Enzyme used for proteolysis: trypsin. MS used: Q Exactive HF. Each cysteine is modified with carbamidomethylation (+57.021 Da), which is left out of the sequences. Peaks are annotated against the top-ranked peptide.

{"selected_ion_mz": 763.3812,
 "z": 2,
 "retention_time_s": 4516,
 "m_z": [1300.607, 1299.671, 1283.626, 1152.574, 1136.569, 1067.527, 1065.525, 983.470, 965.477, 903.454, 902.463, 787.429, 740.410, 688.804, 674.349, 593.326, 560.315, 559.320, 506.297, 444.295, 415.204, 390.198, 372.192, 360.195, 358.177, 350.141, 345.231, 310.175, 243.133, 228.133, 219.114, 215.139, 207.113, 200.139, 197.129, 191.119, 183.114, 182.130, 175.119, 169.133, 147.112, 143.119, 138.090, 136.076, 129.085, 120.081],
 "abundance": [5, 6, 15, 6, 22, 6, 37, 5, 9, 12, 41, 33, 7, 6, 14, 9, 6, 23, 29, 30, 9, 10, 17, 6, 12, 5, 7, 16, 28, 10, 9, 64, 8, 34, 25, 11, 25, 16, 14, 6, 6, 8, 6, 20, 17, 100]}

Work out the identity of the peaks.
175.119,y1 +R
345.231,y3 +AV
444.295,y4 +V
559.320,y5 +D
674.349,y6 +D
787.429,y7 +L
902.463,y8 +D
1065.525,y9 +Y
1136.569,y10 +A
1283.626,y11 +F
243.133,b2 +EI
390.198,b3 +F
372.192,b3-18
215.139,a2
191.119,int(FA-28)
219.114,int(FA)
120.081,Imm-F
136.076,Imm-Y

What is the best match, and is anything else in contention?
EIFAYDLDDVAVR
Conf.: 99%

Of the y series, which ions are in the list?
y1, y3, y4, y5, y6, y7, y8, y9, y10 and y11.

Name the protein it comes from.
Ribosomal protein L11 methyltransferase (prmA, Q04J12, Streptococcus pneumoniae), residues 195 to 207.